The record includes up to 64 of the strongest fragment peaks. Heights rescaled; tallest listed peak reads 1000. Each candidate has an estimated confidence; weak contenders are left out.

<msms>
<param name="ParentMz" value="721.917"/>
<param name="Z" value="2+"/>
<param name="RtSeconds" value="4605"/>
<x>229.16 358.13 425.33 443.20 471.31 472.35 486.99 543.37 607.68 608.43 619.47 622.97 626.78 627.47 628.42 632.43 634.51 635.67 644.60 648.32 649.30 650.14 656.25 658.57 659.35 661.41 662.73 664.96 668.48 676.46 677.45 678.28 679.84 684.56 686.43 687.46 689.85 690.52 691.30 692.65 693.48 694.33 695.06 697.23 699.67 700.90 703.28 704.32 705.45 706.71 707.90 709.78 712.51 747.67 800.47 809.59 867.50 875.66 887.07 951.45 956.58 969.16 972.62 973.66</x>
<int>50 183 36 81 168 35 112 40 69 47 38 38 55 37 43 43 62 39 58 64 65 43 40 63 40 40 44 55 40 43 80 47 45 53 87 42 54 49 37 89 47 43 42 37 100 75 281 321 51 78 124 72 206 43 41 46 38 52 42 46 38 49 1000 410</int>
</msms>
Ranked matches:
- IDEIPQLFNILK [near certain, 99%]
Modified residues: none | Formula: C68H111N15O19 | Calculated mass: 1441.8181 Da | Matched intensity: 40% | Order taken from the database: I1-D2, Q6-L7, N9-K12
Identified fragments: 972.62 y8; 973.66 y8 iso1; 358.13 b3; 471.31 b4; 486.99 y8++; 443.20 a4; 634.51 y5; 875.66 y7; 229.16 b2; 809.59 b7; 956.58 b8; 472.35 b4 iso1

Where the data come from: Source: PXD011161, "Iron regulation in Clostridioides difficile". Species: Clostridioides difficile 050-P50-2011. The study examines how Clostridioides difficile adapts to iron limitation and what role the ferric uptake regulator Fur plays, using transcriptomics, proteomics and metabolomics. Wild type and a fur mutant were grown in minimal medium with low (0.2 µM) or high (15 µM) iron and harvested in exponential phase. The sample: material: cells (cytoplasmic proteome); genotype: wild type; treatment: high iron; dose: 15 µM iron; time: exponential growth phase; medium: Clostridium difficile minimal medium (CDMM). Protease: trypsin. MS2 spectra: CID, acquired on LTQ Orbitrap Elite. Low-resolution MS/MS; allow 0.5 m/z on fragment masses.